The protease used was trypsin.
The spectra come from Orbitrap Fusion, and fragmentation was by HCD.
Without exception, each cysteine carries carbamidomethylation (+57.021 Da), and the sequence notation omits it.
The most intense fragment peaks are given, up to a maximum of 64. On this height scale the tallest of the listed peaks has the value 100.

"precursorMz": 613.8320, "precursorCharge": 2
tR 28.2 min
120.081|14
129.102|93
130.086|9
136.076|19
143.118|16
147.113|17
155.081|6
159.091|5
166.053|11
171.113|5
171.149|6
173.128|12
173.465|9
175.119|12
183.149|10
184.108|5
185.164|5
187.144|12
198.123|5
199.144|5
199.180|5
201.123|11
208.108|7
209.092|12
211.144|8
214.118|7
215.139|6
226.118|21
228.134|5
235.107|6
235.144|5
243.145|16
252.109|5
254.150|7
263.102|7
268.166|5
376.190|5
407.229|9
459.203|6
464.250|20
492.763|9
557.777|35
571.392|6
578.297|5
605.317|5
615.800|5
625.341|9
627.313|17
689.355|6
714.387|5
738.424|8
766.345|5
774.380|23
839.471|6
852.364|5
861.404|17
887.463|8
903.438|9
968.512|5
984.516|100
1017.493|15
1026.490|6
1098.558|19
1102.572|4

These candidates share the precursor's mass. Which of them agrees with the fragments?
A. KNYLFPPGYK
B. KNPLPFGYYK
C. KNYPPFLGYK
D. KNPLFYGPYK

The peptide is KNPLFYGPYK (D). b and y ions that find a matching peak: 6 for A, 7 for B, 5 for C and 10 for D.

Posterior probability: 0.99
Marked peaks: 147.113 is y1 +K, 407.229 is y3 +PY, 464.250 is y4 +G, 627.313 is y5 +Y, 774.380 is y6 +F, 887.463 is y7 +L, 984.516 is y8 +P, 492.763 is y8(2+), 1098.558 is y9 +N, 243.145 is b2 +KN, 129.102 is y1-H2O, 130.086 is y1-NH3, 226.118 is b2-NH3, 605.317 is precursor-NH3(2+), 578.297 is PLFYG internal, 120.081 is immonium F, 136.076 is immonium Y